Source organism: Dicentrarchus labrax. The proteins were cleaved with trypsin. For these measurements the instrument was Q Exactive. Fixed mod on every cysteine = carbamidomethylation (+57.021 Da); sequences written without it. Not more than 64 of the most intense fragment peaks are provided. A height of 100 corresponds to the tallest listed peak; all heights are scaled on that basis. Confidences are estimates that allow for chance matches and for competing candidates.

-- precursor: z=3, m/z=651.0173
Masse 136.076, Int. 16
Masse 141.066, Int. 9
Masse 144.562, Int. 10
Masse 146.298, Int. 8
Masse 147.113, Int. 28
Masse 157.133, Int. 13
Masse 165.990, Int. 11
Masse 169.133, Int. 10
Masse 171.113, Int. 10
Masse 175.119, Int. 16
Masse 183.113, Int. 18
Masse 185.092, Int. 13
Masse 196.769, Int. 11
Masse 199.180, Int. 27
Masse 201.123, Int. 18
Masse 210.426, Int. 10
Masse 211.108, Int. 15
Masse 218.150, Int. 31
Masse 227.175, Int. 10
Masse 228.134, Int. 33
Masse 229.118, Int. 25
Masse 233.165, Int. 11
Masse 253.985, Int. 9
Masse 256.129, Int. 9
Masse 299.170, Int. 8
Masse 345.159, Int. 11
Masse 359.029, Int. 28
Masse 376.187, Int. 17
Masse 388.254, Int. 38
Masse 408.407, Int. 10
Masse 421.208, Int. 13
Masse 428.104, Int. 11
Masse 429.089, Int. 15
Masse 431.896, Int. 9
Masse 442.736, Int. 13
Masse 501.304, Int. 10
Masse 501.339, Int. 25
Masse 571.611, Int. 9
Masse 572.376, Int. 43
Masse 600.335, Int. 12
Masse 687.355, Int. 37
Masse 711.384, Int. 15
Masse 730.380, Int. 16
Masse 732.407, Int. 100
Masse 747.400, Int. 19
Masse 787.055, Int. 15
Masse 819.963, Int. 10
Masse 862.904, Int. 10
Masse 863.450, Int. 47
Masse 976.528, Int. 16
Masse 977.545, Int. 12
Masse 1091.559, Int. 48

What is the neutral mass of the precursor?
The expression (m/z − 1.00728) × 3 evaluates to 1950.030 Da.

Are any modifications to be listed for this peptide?
No, none to report.

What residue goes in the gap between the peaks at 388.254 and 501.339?
The residue mass of leucine or isoleucine (L/I) is 113.084, which matches the gap of 113.085.

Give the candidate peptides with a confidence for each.
LNVTTAFIDLMCALGLAK, 0.99

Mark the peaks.
147.113 = y1, 171.113 = internal LG, 201.123 = y2-NH3, 211.108 = b2-NH3, 218.150 = y2, 228.134 = b2, 229.118 = internal ID, 345.159 = internal CAL, 376.187 = internal FID, 388.254 = y4, 421.208 = internal TTAF, 501.339 = y5, 572.376 = y6, 600.335 = b6, 730.380 = b7-NH3, 732.407 = y7, 747.400 = b7, 863.450 = y8, 976.528 = y9, 1091.559 = y10

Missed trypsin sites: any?
The peptide contains none.

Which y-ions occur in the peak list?
y1, y2, y4, y5, y6, y7, y8, y9 and y10.